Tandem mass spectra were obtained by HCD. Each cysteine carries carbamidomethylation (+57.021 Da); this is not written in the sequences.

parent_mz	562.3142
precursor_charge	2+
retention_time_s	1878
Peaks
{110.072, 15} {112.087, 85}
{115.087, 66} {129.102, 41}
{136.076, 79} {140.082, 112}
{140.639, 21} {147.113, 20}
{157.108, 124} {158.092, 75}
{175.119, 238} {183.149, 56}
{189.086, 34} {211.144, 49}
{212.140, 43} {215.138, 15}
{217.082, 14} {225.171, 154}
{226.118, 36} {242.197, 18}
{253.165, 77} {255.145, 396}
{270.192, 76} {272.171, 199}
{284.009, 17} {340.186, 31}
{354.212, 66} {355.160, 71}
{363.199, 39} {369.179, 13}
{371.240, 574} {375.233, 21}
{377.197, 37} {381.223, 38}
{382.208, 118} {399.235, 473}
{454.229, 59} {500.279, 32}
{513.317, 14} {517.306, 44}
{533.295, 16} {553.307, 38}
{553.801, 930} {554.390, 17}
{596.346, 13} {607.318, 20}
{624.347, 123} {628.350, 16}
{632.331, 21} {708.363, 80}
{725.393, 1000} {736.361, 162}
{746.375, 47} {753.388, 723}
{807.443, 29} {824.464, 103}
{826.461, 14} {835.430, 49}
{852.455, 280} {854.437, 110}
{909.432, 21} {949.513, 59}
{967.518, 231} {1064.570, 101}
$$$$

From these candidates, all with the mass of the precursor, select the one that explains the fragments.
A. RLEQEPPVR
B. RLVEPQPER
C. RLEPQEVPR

C, namely RLEPQEVPR.

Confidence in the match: 99%
Marked peaks: [(725.39, "y6"), (553.80, "precursor-NH3^2"), (753.39, "b6"), (371.24, "y3"), (399.24, "b3"), (255.15, "y2-NH3"), (852.46, "b7"), (175.12, "y1"), (967.52, "y8"), (272.17, "y2"), (736.36, "b6-NH3"), (157.11, "y1-H2O"), (624.35, "b5"), (382.21, "b3-NH3"), (854.44, "y7"), (824.46, "a7"), (112.09, "imm(R-NH3)"), (708.36, "y6-NH3"), (253.17, "b2-NH3"), (270.19, "b2"), (158.09, "y1-NH3"), (355.16, "int EPQ"), (354.21, "y3-NH3"), (949.51, "b8"), (454.23, "int PQEV"), (835.43, "b7-NH3"), (363.20, "y6^2"), (381.22, "b3-H2O"), (553.31, "precursor-H2O^2"), (377.20, "b6^2"), (226.12, "int PQ"), (500.28, "y4"), (340.19, "int LEP"), (607.32, "b5-NH3"), (242.20, "a2")]